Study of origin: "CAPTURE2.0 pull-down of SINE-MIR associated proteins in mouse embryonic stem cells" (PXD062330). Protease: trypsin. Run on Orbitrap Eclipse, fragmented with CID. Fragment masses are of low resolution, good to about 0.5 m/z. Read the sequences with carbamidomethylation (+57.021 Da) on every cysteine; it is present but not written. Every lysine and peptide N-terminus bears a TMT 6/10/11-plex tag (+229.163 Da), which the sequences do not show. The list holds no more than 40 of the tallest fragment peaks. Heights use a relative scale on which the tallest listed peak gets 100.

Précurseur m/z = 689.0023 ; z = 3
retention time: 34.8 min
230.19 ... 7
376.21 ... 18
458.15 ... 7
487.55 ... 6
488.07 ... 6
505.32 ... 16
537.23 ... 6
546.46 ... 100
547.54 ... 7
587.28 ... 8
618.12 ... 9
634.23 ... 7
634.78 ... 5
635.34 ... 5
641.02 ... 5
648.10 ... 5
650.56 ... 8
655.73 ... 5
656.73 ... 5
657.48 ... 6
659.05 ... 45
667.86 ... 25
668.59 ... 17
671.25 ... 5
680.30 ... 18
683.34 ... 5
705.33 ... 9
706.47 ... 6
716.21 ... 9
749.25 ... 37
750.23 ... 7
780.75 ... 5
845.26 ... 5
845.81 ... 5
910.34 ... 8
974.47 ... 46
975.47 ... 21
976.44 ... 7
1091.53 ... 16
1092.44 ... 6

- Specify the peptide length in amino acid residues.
  It contains 14 residues.

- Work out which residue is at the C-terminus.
  It is lysine (K).

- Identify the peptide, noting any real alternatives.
  GTTEMPQPCEAEEK [99%]

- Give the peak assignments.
  y7++	546.46
b7	974.47
y9++	659.05
b5	749.25
b7 iso1	975.47
y1	376.21
y7	1091.53
y2	505.32
y4	705.33
b4	618.12
b11++	716.21
y9-NH3++	650.56
y3	634.23
b5 iso1	750.23
y7-H2O++	537.23
y7 iso1	1092.44
b13++	845.26